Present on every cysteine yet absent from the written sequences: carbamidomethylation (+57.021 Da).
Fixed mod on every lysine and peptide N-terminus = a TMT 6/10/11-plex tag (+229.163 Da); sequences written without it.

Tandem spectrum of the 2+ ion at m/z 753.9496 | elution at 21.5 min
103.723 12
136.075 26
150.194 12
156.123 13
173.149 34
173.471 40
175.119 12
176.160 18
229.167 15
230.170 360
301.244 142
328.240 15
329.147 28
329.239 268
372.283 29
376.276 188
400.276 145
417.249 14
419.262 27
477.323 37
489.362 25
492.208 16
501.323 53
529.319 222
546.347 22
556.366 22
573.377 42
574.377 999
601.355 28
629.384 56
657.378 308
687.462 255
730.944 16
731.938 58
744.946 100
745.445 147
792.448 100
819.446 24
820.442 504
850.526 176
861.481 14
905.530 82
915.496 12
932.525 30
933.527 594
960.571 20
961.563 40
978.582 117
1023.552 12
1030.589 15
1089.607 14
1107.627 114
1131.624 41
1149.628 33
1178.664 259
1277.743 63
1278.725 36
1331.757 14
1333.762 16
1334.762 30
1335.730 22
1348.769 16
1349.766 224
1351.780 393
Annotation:
| m/z | ion |
|---|---|
| 376.276 | y1 +K |
| 477.323 | y2 +T |
| 574.377 | y3 +P |
| 687.462 | y4 +L |
| 850.526 | y5 +Y |
| 978.582 | y6 +Q |
| 1107.627 | y7 +E |
| 1178.664 | y8 +A |
| 329.239 | b1 +V |
| 400.276 | b2 +A |
| 529.319 | b3 +E |
| 657.378 | b4 +Q |
| 820.442 | b5 +Y |
| 933.527 | b6 +L |
| 1030.589 | b7 +P |
| 1131.624 | b8 +T |
| 556.366 | y3-H2O |
| 417.249 | y5-NH3++ |
| 960.571 | y6-H2O |
| 961.563 | y6-NH3 |
| 1089.607 | y7-H2O |
| 301.244 | a1 |
| 372.283 | a2 |
| 501.323 | a3 |
| 629.384 | a4 |
| 792.448 | a5 |
| 905.530 | a6 |
| 744.946 | parent-H2O++ |
| 745.445 | parent-NH3++ |
| 329.147 | int. AEQ |
| 492.208 | int. AEQY |
| 136.075 | imm Y |
| 230.170 | cleaved tag |
Sequence: VAEQYLPTK
Posterior probability: 99%
PTMs: only the fixed ones
Formula: C64[13C]8H117N13[15N]2O19
Error: -0.8 ppm
Matched intensity: 81%
Cleavages seen: 8 of 8
From protein: Intraflagellar transport protein 172 (IFT172, Q5DM57)
Location: 1254-1262
Neutral mass: 1505.885 Da
Order not fixed by the main ion series: none

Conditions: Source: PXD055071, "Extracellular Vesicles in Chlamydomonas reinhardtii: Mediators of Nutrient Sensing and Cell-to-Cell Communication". Taxonomy: Chlamydomonas reinhardtii. Sample details: material: extracellular vesicles from culture medium. Enzyme: trypsin. Precursors were fragmented using HCD; instrument: Orbitrap Fusion.